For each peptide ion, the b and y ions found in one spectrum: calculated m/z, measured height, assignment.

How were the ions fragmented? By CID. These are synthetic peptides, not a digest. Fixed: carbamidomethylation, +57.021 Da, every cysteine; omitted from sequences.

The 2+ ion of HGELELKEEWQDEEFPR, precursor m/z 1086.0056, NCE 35
1364.575 = 100 (y10)
677.325 = 78 (y5)
1494.686 = 64 (b12)
1106.490 = 58 (y8)
1235.533 = 57 (y9)
1492.670 = 53 (y11)
679.341 = 47 (b6)
566.257 = 44 (b5)
1605.754 = 38 (y12)
1065.521 = 34 (b9)
807.436 = 33 (b7)
419.240 = 32 (y3)
920.411 = 28 (y7)
548.283 = 24 (y4)
792.352 = 24 (y6)
1251.600 = 17 (b10)
1734.797 = 17 (y13)
1847.881 = 14 (y14)
1379.659 = 14 (b11)
1752.771 = 13 (b14)
1623.729 = 12 (b13)
936.479 = 11 (b8)
437.214 = 11 (b4)
924.444 = 11 (y14++)
1899.840 = 10 (b15)
803.381 = 5 (y12++)
324.130 = 4 (b3)
867.902 = 3 (y13++)
1976.924 = 2 (y15)
746.839 = 2 (y11++)
747.847 = 2 (b12++)
876.889 = 1 (b14++)
626.304 = 1 (b10++)
1996.892 = 1 (b16)
618.270 = 1 (y9++)
468.743 = 1 (b8++)
533.264 = 1 (b9++)
690.333 = 1 (b11++)

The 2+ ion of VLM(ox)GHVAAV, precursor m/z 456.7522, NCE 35
398.213 = 100 (b8++)
700.345 = 100 (y7)
795.418 = 87 (b8)
724.381 = 61 (b7)
407.218 = 38 (y8++)
553.309 = 32 (y6)
213.160 = 27 (b2)
189.123 = 26 (y2)
554.276 = 18 (b5)
653.344 = 15 (b6)
362.694 = 14 (b7++)
360.195 = 12 (b3)
350.676 = 9 (y7++)
813.429 = 9 (y8)
359.229 = 5 (y4)
260.160 = 4 (y3)
327.176 = 3 (b6++)
496.288 = 2 (y5)
417.217 = 1 (b4)
277.641 = 1 (b5++)
277.158 = 1 (y6++)
248.648 = 1 (y5++)

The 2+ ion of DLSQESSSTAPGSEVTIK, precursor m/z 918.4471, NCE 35
830.462 = 100 (y8)
901.499 = 28 (y9)
1006.432 = 25 (b10)
1002.547 = 9 (y10)
1263.643 = 9 (y13)
1089.579 = 9 (y11)
1176.611 = 6 (y12)
804.392 = 5 (y16++)
935.395 = 4 (b9)
573.251 = 4 (b5)
1475.650 = 4 (b15)
361.245 = 4 (y3)
1392.685 = 3 (y14)
1689.781 = 3 (b17)
747.316 = 3 (b7)
660.284 = 3 (b6)
760.876 = 3 (y15++)
733.409 = 2 (y7)
834.348 = 2 (b8)
589.356 = 2 (y5)
1376.581 = 2 (b14)
460.313 = 2 (y4)
676.388 = 2 (y6)
1576.697 = 1 (b16)
1247.539 = 1 (b13)
1103.485 = 1 (b11)
1160.507 = 1 (b12)
696.846 = 1 (y14++)
545.293 = 1 (y11++)
316.150 = 1 (b3)
260.197 = 1 (y2)
444.209 = 1 (b4)
1607.776 = 1 (y16)
1520.744 = 1 (y15)
632.325 = 1 (y13++)

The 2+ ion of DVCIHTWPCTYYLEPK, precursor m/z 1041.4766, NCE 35
1170.550 = 100 (y9)
1356.629 = 46 (y10)
1457.677 = 37 (y11)
912.403 = 29 (b7)
1838.788 = 28 (b14)
983.963 = 23 (y15++)
797.872 = 22 (y12++)
726.324 = 22 (b6)
1594.736 = 18 (y12)
934.429 = 15 (y14++)
625.276 = 12 (b5)
913.467 = 10 (y7)
1709.745 = 7 (b13)
1596.661 = 6 (b12)
649.356 = 5 (y5)
1433.598 = 5 (b11)
375.133 = 5 (b3)
854.414 = 4 (y13++)
812.419 = 4 (y6)
1009.456 = 3 (b8)
1073.497 = 2 (y8)
1169.487 = 2 (b9)
488.217 = 2 (b4)
373.208 = 2 (y3)
1707.820 = 1 (y13)
1270.534 = 1 (b10)
486.292 = 1 (y4)
585.247 = 1 (b9++)
968.424 = 1 (b15++)
855.376 = 1 (b13++)
729.342 = 1 (y11++)
678.818 = 1 (y10++)
505.232 = 1 (b8++)
717.302 = 1 (b11++)
919.897 = 1 (b14++)
537.252 = 1 (y8++)
1867.851 = 1 (y14)

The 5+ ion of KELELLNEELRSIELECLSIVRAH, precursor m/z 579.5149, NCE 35
723.376 = 100 (y18+++)
613.356 = 38 (b5)
642.347 = 32 (y16+++)
663.845 = 32 (y11++)
761.070 = 27 (y19+++)
599.324 = 24 (y10++)
599.333 = 24 (y15+++)
726.440 = 19 (b6)
685.362 = 19 (y17+++)
566.309 = 18 (b14+++)
478.261 = 13 (y8++)
727.896 = 13 (b12++)
398.245 = 10 (y7++)
485.266 = 10 (b8++)
485.600 = 10 (b12+++)
840.483 = 10 (b7)
848.959 = 10 (b14++)
561.638 = 9 (y14+++)
500.271 = 8 (b4)
523.294 = 8 (b13+++)
595.367 = 7 (y5)
784.438 = 7 (b13++)
482.283 = 6 (y4)
549.787 = 6 (b9++)
363.723 = 5 (b6++)
606.330 = 5 (b10++)
420.745 = 5 (b7++)
682.399 = 5 (y6)
738.056 = 5 (b18+++)
399.885 = 5 (y10+++)
841.779 = 5 (y21+++)
720.387 = 5 (y12++)
647.018 = 5 (b16+++)
763.903 = 4 (y13++)
509.605 = 4 (y13+++)
798.765 = 3 (y20+++)
341.703 = 3 (y6++)
684.380 = 3 (b11++)
480.594 = 3 (y12+++)
604.003 = 3 (b15+++)
700.361 = 3 (b17+++)
371.229 = 3 (b3)
456.589 = 2 (b11+++)
804.761 = 2 (b20+++)
905.501 = 2 (b15++)
795.484 = 2 (y7)
362.190 = 2 (y9+++)
898.496 = 2 (y15++)
319.176 = 2 (y8+++)
228.138 = 2 (y6+++)
298.187 = 2 (y5++)
383.215 = 2 (y3)
227.114 = 2 (y2)
837.784 = 2 (b21+++)
913.497 = 1 (b23+++)
258.145 = 1 (b2)
970.023 = 1 (b16++)
199.127 = 1 (y5+++)
969.525 = 1 (b8)
889.818 = 1 (b22+++)
1027.539 = 1 (y17++)
186.118 = 1 (b3++)
955.514 = 1 (y8)
307.181 = 1 (b5++)
879.474 = 1 (y22+++)
922.488 = 1 (y23+++)
1084.557 = 1 (y9)
1084.560 = 1 (y18++)
1141.102 = 1 (y19++)
1197.641 = 1 (y10)
1197.644 = 1 (y20++)
192.111 = 1 (y3++)
1098.568 = 1 (b9)
1211.652 = 1 (b10)
1454.785 = 1 (b12)
1106.580 = 1 (b18++)
1334.223 = 1 (b22++)
1326.683 = 1 (y11)
1206.638 = 1 (b20++)

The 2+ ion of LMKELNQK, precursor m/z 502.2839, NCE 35
759.436 = 100 (y6)
380.222 = 83 (y6++)
631.341 = 64 (y5)
445.742 = 53 (y7++)
389.214 = 18 (y3)
615.353 = 12 (b5)
245.132 = 10 (b2)
890.476 = 7 (y7)
857.455 = 7 (b7)
373.227 = 6 (b3)
729.396 = 5 (b6)
275.171 = 4 (y2)
147.113 = 1 (y1)
429.231 = 1 (b7++)
365.202 = 1 (b6++)
308.180 = 1 (b5++)

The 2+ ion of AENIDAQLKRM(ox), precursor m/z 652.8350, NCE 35
762.429 = 100 (y6)
552.795 = 88 (y9++)
877.456 = 76 (y7)
570.312 = 60 (b10++)
543.241 = 36 (b5)
315.130 = 36 (b3)
563.333 = 28 (y4)
450.249 = 25 (y3)
322.154 = 24 (y2)
691.392 = 22 (y5)
428.214 = 17 (b4)
495.774 = 17 (y8++)
855.421 = 15 (b8)
381.718 = 11 (y6++)
439.232 = 11 (y7++)
614.278 = 10 (b6)
990.540 = 9 (y8)
742.337 = 9 (b7)
201.087 = 8 (b2)
617.316 = 8 (y10++)
1104.583 = 8 (y9)
1139.617 = 4 (b10)
983.516 = 3 (b9)
492.261 = 1 (b9++)
346.200 = 1 (y5++)
1233.626 = 1 (y10)

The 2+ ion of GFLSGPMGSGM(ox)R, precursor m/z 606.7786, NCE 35
895.376 = 100 (y9)
808.344 = 98 (y8)
504.734 = 95 (y10++)
751.323 = 89 (y7)
523.229 = 39 (y5)
405.213 = 38 (b4)
448.192 = 29 (y9++)
462.235 = 25 (b5)
318.181 = 22 (b3)
690.328 = 17 (b7)
205.097 = 13 (b2)
466.208 = 12 (y4)
376.165 = 12 (y7++)
379.176 = 11 (y3)
578.268 = 7 (y11++)
1008.460 = 7 (y10)
834.381 = 5 (b9)
747.349 = 5 (b8)
559.287 = 4 (b6)
654.270 = 4 (y6)
1038.438 = 4 (b11)
322.154 = 2 (y2)
175.119 = 1 (y1)
891.403 = 1 (b10)
327.639 = 1 (y6++)
1155.529 = 1 (y11)